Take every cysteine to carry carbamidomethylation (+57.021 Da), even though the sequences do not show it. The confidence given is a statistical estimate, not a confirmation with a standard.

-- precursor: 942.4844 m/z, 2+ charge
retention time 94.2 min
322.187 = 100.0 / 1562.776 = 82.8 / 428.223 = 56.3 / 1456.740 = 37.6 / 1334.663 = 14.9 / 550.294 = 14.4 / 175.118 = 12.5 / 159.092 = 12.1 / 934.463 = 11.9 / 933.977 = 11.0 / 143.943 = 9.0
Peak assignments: y(1) +R 175.12, y(2) +F 322.19, y(4) +LD 550.29, y(13) 1456.74, b(4) 428.22, b(13) 1334.66, b(15) +LD 1562.78, p-17^2+ 933.98
ID: RVGDLPVQAPGEDLDFR
Match probability: 0.90
Mods: none
Matched intensity: 91%
Neutral mass: 1882.954 Da
Residues whose order the peaks leave open: R1-D4, L5-D13, L14-D15

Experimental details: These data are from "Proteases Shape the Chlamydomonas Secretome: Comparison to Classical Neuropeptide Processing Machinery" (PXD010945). Biological source: Chlamydomonas reinhardtii. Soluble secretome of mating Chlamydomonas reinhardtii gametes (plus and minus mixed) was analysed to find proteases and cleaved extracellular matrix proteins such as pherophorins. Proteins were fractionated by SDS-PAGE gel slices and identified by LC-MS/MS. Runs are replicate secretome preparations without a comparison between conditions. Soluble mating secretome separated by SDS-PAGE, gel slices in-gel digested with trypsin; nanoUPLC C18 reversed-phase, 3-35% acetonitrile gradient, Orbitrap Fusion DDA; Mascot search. Digestion protease: trypsin. Note that the instrument was Orbitrap Fusion.